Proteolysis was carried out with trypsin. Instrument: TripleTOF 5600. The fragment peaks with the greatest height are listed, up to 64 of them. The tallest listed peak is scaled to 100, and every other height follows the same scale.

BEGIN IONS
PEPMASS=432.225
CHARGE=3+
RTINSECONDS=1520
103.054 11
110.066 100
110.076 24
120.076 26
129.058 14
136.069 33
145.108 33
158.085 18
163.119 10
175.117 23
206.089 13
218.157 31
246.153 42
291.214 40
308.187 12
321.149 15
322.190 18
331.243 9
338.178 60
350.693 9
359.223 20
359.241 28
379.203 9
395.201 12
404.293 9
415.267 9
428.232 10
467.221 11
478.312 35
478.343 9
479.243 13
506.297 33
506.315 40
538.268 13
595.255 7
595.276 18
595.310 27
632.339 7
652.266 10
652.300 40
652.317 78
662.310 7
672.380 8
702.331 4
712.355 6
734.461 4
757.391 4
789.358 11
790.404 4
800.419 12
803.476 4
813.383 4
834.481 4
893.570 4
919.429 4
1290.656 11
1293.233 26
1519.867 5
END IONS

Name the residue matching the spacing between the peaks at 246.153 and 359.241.
A gap of 113.088 fits leucine or isoleucine (L/I), residue mass 113.084.

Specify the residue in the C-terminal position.
It is arginine (R).

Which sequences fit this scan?
1. [+144.1021]-TLFHGGAEYR [very strong]

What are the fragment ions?
145.108  intact tag
175.117  y1
218.157  a1
246.153  b1
321.149  y2-NH3
322.190  b4(2+)
331.243  a2
338.178  y2
350.693  b5(2+)
359.241  b2
379.203  b6(2+)
467.221  y3
478.312  a3
479.243  b8(2+)
506.315  b3
538.268  y4
595.276  y5
652.300  y6
757.391  b6
789.358  y7

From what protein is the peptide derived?
Callose synthase 1 (CALS1, Q9AUE0), residues 1622 to 1631 (not unique: other genes encoding it, 6).